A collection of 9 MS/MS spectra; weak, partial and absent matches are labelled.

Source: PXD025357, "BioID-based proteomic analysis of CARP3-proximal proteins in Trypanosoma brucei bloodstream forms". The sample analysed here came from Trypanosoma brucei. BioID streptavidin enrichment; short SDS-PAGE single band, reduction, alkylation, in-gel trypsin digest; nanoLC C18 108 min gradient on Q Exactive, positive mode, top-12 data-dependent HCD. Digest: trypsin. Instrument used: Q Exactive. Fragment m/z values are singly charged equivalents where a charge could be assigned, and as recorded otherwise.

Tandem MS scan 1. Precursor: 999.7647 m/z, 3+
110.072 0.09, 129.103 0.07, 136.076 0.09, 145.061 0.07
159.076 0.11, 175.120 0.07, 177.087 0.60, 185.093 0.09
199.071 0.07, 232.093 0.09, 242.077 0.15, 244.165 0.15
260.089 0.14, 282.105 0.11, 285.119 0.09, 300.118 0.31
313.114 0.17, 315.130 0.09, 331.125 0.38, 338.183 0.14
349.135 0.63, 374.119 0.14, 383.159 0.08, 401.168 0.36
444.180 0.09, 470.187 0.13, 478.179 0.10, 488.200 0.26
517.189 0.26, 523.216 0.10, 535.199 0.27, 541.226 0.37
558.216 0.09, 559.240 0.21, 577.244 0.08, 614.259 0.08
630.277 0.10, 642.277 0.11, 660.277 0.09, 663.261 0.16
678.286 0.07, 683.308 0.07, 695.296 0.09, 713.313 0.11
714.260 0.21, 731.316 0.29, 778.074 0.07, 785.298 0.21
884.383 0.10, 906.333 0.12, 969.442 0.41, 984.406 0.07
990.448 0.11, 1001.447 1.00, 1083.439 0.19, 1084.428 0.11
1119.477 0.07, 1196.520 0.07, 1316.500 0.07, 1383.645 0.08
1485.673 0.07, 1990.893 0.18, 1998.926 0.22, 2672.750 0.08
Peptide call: DTTTSATAANNASASGSAVAENVNEGAGEN(deam)GSA
ID confidence: fairly confident, 90%
PTMs: deamidation on N30 | Chemical formula: C115H185N37O57 | Matched intensity: 46% | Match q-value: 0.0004
Assigned peaks:
* 145.061 = int SG
* 159.076 = y2-H2O
* 177.087 = y2
* 199.071 = b2-H2O
* 232.093 = int SGS
* 242.077 = int N(deam)GS-H2O
* 260.089 = int N(deam)GS
* 300.118 = b3-H2O
* 315.130 = int AEN
* 331.125 = y4-H2O
* 349.135 = y4
* 401.168 = b4-H2O
* 478.179 = y5
* 488.200 = b5-H2O
* 517.189 = y6-H2O
* 535.199 = y6
* 559.240 = b6-H2O
* 577.244 = b6
* 660.277 = b7-H2O
* 663.261 = y8
* 678.286 = b7
* 731.316 = b8-H2O
* 906.333 = y10
* 1119.477 = b12

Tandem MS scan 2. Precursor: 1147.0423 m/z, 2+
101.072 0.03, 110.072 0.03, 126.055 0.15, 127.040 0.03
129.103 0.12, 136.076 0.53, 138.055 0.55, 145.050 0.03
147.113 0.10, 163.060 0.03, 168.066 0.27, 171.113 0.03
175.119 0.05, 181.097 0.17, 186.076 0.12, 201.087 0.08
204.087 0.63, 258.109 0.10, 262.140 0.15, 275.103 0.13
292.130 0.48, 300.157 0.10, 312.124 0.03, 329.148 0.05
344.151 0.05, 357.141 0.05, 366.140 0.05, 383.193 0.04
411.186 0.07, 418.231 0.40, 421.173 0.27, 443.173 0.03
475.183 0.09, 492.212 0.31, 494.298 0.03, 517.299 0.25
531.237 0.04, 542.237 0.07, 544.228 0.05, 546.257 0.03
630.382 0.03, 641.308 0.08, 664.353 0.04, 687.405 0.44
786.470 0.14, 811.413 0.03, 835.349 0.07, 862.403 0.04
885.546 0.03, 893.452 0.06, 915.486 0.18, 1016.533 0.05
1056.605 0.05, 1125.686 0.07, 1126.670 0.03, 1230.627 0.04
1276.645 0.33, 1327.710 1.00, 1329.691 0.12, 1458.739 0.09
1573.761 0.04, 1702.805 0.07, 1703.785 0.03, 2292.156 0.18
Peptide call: YQEAVEDMPC(pam)GNVVGLVGVDK
ID confidence: leaning, 75%
Assigned peaks:
* 101.072 = imm Q
* 129.103 = y1-H2O
* 136.076 = imm Y
* 147.113 = y1
* 171.113 = int AV
* 201.087 = int EA
* 258.109 = int QE
* 262.140 = y2
* 275.103 = b2-NH3
* 292.130 = b2
* 300.157 = int EAV
* 329.148 = int QEA
* 418.231 = y4
* 421.173 = b3
* 443.173 = int PC(pam)GN
* 475.183 = b4-NH3
* 492.212 = b4
* 517.299 = y5
* 542.237 = int PC(pam)GNV
* 630.382 = y6
* 641.308 = int PC(pam)GNVV
* 664.353 = y13++
* 687.405 = y7
* 786.470 = y8
* 835.349 = b7
* 885.546 = y9
* 1056.605 = y11
* 1327.710 = y13
* 1458.739 = y14
* 1573.761 = y15
* 1702.805 = y16

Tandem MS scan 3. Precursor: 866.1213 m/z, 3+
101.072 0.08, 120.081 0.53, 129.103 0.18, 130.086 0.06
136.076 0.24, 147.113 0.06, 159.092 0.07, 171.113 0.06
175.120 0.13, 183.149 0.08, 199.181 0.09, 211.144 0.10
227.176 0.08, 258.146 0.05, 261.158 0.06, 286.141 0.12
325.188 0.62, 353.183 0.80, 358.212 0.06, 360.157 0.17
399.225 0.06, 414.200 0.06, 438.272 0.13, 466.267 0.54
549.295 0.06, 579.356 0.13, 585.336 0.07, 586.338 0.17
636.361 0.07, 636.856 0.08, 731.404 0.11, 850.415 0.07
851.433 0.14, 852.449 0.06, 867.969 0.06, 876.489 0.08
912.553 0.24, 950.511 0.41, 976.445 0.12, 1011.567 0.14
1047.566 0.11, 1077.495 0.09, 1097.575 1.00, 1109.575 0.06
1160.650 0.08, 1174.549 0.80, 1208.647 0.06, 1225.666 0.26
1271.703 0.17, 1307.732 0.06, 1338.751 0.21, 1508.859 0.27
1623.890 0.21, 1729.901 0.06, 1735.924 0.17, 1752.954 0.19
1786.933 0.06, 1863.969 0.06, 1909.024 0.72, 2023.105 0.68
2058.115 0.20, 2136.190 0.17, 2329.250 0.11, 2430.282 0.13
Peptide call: WLVTHDVVPLFIPTVDEEVEEK selected as M+2
ID confidence: fairly confident, 90%
PTMs: none | Chemical formula: C121H184N26O37 | Matched intensity: 23% | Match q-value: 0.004
Assigned peaks:
* 120.081 = imm F
* 129.103 = y1-H2O
* 130.086 = y1-NH3
* 147.113 = y1
* 159.092 = imm W
* 258.146 = y2-H2O
* 358.212 = int PLF
* 851.433 = b7
* 950.511 = b8
* 976.445 = y8
* 1047.566 = b9
* 1077.495 = y9
* 1160.650 = b10
* 1174.549 = y10
* 1307.732 = b11

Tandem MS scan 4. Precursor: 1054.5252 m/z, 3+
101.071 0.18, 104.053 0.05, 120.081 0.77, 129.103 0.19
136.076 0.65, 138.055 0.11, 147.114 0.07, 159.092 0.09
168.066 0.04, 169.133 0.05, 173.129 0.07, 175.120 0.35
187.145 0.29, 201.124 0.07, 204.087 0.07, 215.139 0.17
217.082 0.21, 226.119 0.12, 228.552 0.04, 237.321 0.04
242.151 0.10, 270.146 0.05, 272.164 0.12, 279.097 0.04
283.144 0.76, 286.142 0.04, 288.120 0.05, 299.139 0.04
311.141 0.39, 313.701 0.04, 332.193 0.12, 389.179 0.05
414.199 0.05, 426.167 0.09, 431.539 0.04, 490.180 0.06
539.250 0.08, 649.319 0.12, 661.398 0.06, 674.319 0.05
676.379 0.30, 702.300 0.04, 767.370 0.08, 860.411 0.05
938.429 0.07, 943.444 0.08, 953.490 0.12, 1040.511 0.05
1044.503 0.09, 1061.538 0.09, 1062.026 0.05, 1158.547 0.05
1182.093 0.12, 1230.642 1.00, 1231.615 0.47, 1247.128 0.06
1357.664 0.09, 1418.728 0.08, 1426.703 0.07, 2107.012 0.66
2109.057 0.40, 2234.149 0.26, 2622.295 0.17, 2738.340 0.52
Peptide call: FYIDYPQLTN(deam)AVRPGGSIYVDDGVMTLR
ID confidence: leaning, 80%
Assigned peaks:
* 101.071 = imm Q
* 104.053 = imm M
* 120.081 = imm F
* 136.076 = imm Y
* 173.129 = int SI-CO
* 175.120 = y1
* 187.145 = int LT-CO
* 201.124 = int SI
* 215.139 = int LT
* 217.082 = int TN(deam)
* 226.119 = int PQ
* 242.151 = int QL
* 279.097 = int DY
* 283.144 = a2
* 286.142 = int N(deam)AV
* 288.120 = int TN(deam)A
* 311.141 = b2
* 539.250 = b4
* 674.319 = a5
* 676.379 = y6
* 702.300 = b5
* 860.411 = b15-NH3++
* 953.490 = y18++
* 1040.511 = b8
* 1061.538 = y20++
* 1182.093 = y22++
* 1230.642 = y23++
* 1426.703 = b12
* 2738.340 = y25

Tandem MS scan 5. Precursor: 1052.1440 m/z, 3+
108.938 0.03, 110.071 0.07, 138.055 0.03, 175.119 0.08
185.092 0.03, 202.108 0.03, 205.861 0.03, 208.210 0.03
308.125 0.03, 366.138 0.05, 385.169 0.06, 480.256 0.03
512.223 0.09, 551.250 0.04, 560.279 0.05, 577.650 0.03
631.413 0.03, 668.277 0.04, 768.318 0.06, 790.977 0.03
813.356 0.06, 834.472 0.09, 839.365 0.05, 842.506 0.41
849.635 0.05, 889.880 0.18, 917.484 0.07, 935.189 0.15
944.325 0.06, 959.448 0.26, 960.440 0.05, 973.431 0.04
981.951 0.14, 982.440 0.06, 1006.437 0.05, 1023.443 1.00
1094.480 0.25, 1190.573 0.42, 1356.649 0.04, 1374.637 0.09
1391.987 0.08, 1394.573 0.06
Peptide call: LAGTHGPSPVASDPSPTGEGNEAPSATSM(ox)EER selected as M+2
ID confidence: fairly confident, 90%
PTMs: oxidation on M29 | Chemical formula: C128H202N38O53S | Matched intensity: 61% | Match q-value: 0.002
Assigned peaks:
* 110.071 = imm H
* 175.119 = y1
* 185.092 = int PS
* 385.169 = int PTGE
* 480.256 = b5
* 512.223 = y9++
* 768.318 = y6
* 839.365 = y7
* 889.880 = y17++
* 917.484 = b10
* 959.448 = y9-CH4SO
* 1023.443 = y9
* 1094.480 = y10
* 1190.573 = b13
* 1356.649 = b15-H2O
* 1394.573 = y13

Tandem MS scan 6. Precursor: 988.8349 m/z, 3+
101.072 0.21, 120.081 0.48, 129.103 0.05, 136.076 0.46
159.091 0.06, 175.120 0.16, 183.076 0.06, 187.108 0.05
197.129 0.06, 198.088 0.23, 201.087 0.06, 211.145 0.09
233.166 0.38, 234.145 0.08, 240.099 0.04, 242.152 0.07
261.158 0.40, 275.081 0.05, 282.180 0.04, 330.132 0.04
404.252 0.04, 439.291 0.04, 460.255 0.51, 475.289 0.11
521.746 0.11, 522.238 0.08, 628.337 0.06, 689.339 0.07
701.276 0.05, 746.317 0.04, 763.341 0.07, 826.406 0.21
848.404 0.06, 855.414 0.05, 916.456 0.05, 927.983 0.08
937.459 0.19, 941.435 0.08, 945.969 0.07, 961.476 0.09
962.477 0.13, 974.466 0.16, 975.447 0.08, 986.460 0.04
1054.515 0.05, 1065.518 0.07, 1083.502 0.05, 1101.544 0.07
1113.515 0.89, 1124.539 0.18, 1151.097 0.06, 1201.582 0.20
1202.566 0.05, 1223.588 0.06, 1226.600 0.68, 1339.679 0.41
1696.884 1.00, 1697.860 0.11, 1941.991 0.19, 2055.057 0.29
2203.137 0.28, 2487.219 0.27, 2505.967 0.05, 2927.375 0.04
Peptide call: FLEC(cam)NVFLSGTPLATLFLDHK(bio)MGK
ID confidence: fairly confident, 90%
PTMs: carbamidomethylation on C4 and biotinylation on K21 | Chemical formula: C136H210N32O36S3 | Matched intensity: 38% | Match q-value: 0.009
Assigned peaks:
* 120.081 = imm F
* 129.103 = y1-H2O
* 187.108 = y2-NH3
* 233.166 = a2
* 261.158 = b2
* 282.180 = int PLA
* 475.289 = int TLFL
* 689.339 = y4
* 746.317 = b6-NH3
* 763.341 = b6
* 826.406 = y5
* 927.983 = y15++
* 941.435 = y6
* 962.477 = y16-H2O++
* 1054.515 = y7
* 1151.097 = y19++
* 1201.582 = y8
* 1696.884 = y13
* 1941.991 = y16
* 2055.057 = y17

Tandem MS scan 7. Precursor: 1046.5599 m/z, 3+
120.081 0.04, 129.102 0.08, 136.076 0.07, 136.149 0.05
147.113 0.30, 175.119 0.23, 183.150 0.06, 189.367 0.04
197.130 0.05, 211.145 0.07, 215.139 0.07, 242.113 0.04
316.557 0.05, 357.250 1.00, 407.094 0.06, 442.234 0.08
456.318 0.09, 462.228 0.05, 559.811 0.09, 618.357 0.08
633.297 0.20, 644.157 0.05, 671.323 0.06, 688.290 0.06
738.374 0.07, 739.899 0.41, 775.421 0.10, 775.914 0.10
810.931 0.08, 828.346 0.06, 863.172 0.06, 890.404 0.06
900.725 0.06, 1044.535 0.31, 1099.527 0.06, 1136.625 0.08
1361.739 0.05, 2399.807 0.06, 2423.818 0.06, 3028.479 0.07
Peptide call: TPGVSPAQIATIVNEAALTSAVAEC(cam)EVVPLK selected as M+2
ID confidence: tentative, 60%
Assigned peaks:
* 129.102 = y1-H2O
* 147.113 = y1
* 183.150 = int PL-CO
* 197.130 = int VP
* 211.145 = int PL
* 215.139 = int TI
* 357.250 = y3
* 442.234 = b5
* 456.318 = y4
* 738.374 = b8
* 1044.535 = y9
* 1136.625 = b12

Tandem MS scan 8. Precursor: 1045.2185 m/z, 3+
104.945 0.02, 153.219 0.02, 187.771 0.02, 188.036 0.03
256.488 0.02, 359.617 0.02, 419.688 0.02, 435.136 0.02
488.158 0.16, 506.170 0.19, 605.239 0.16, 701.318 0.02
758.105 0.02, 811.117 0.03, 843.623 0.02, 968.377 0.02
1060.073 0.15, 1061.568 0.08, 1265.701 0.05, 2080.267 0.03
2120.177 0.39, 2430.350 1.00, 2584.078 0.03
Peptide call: C(pyrocam)FGSAVVPTIPTGPIAARPSTASGTAVPLAAGR
ID confidence: doubtful, 35%
Assigned peaks:
* 435.136 = b4
* 488.158 = b5-H2O
* 506.170 = b5
* 605.239 = b6
* 1060.073 = y23++
* 2430.350 = y26

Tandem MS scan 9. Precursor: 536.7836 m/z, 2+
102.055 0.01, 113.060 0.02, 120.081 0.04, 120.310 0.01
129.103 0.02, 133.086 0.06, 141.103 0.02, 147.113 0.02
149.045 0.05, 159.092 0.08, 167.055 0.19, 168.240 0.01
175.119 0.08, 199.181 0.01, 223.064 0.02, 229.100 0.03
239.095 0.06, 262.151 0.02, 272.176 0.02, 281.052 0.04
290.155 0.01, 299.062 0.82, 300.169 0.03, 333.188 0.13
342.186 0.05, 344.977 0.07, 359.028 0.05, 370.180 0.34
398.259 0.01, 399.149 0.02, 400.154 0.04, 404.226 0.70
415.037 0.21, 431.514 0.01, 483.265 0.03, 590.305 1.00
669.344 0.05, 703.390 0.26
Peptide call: C(pyrocam)LLLWAASR
ID confidence: leaning, 70%
Assigned peaks:
* 159.092 = imm W
* 175.119 = y1
* 229.100 = a2
* 262.151 = y2
* 272.176 = int LW-CO
* 300.169 = int LW
* 333.188 = y3
* 342.186 = a3
* 370.180 = b3
* 404.226 = y4
* 483.265 = b4
* 590.305 = y5
* 669.344 = b5
* 703.390 = y6